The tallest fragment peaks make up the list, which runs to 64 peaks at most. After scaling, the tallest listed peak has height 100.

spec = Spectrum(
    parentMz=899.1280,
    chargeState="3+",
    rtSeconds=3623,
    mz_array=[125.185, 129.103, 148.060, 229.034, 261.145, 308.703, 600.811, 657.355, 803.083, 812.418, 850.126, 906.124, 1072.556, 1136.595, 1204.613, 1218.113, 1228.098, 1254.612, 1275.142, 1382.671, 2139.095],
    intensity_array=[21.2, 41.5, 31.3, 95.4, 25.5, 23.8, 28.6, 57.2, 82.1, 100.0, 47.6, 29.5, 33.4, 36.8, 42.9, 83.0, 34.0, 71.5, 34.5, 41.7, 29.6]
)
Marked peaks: y1 +E = 148.06 | y2 +I = 261.15 | y11 = 1254.61 | y12 +Q = 1382.67 | y14++ +QL = 812.42 | b9 = 1072.56 | b10++ +Q = 600.81 | b11++ +L = 657.36 | b20++ = 1136.60 | b21++ +Y = 1218.11 | y22-H2O++ = 1275.14
Interpretation: KLSRSNEKEQLQGLNDRFAGYIE (0.90)
Chemical formula: C116H187N35O39
Monoisotopic mass: 2694.3725 Da
Share of listed intensity explained: 55%
Bonds covered: 7 of 22
Protein's organism: Homo sapiens
Measured neutral mass: 2694.362 Da

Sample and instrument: The sample under study is from Homo sapiens. The sample: material: frontal cortex; clinical group: Alzheimer's disease. Protein digestion was performed with Lys-N. Instrument: Orbitrap Eclipse, HCD.